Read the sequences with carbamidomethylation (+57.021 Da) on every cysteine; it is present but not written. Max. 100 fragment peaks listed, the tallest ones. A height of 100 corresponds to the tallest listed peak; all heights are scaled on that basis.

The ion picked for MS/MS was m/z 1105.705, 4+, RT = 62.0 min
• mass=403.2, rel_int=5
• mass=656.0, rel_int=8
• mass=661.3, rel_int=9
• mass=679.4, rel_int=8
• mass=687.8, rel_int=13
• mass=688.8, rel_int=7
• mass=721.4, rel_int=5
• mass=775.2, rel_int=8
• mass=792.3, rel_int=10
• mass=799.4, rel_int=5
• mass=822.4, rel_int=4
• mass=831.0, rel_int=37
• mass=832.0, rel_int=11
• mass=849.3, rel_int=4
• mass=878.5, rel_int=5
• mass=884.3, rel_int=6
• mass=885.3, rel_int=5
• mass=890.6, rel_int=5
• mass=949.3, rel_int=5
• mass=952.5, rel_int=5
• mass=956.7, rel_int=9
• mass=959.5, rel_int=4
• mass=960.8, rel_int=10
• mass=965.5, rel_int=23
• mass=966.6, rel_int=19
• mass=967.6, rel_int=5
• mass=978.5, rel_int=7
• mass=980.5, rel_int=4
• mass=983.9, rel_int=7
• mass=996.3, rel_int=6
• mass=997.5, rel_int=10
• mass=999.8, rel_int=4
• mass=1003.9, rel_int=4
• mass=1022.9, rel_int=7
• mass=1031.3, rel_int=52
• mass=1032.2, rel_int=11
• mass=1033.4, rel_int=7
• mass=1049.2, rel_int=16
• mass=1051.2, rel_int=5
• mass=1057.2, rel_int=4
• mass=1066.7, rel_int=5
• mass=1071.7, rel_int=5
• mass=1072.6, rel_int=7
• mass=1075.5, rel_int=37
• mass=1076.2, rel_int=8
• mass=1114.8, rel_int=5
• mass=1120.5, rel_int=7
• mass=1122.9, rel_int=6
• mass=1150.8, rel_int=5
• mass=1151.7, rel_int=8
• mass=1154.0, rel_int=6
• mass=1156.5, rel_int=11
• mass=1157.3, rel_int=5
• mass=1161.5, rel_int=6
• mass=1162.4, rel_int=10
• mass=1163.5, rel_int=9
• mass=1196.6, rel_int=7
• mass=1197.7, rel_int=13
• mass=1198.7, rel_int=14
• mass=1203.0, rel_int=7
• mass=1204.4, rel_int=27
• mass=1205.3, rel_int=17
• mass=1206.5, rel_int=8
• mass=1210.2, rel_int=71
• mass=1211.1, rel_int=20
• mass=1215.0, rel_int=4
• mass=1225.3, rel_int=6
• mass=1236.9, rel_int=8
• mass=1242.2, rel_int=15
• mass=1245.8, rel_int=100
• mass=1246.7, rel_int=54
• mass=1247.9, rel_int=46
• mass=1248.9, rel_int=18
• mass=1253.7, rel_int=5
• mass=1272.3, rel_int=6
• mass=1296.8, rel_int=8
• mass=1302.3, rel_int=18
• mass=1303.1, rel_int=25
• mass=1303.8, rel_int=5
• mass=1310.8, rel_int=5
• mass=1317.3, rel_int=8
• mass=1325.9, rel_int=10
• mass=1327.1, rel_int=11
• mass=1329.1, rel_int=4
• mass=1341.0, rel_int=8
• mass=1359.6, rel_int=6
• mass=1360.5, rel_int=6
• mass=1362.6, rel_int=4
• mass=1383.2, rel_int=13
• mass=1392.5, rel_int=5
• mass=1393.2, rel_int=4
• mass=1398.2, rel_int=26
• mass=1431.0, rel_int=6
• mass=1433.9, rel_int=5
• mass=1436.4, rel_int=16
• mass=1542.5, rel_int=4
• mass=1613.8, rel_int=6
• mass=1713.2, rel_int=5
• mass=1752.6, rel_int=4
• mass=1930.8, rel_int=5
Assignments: 822.4 [y(7)], 978.5 [y(8) +R], 1031.3 [y(18)^2+], 1161.5 [y(20)^2+ +CT], 1245.8 [y(22)^2+ +PA], 831.0 [y(22)^3+], 1325.9 [y(23)^2+ +C], 1156.5 [y(30)^3+], 1210.2 [y(31)^3+ +C], 1302.3 [y(33)^3+ +YL], 679.4 [b(6)], 792.3 [b(7) +L], 952.5 [b(8) +C], 1196.6 [b(10) +ED], 965.5 [b(16)^2+], 661.3 [b(6)-H2O], 1752.6 [b(15)-NH3], 1075.5 [y(28)^3+ or y(9)-H2O], 1247.9 [b(22)-H2O^2+ or y(32)^3+]
Match: LDDGDYLCEDGCQNNCPACTPGQAQHYEGDRLCGMLTK at M+1
Est. probability: 0.40
Lower-ranked matches: LDDGDYLCEDGCQNNCPACTPGQAQ[Deamidated]HYEGDRLCGMLTK (prob. 0.30); LDDGDYLCEDGCQNNCPACTPGQ[Deamidated]AQHYEGDRLCGMLTK (prob. 0.10)

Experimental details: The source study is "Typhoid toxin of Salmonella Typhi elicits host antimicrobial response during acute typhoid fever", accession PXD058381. Sample species: Homo sapiens. The protease used was trypsin. Instrument used: LTQ Orbitrap Elite. Fragmentation used: CID. Fragment tolerance: 0.5 m/z.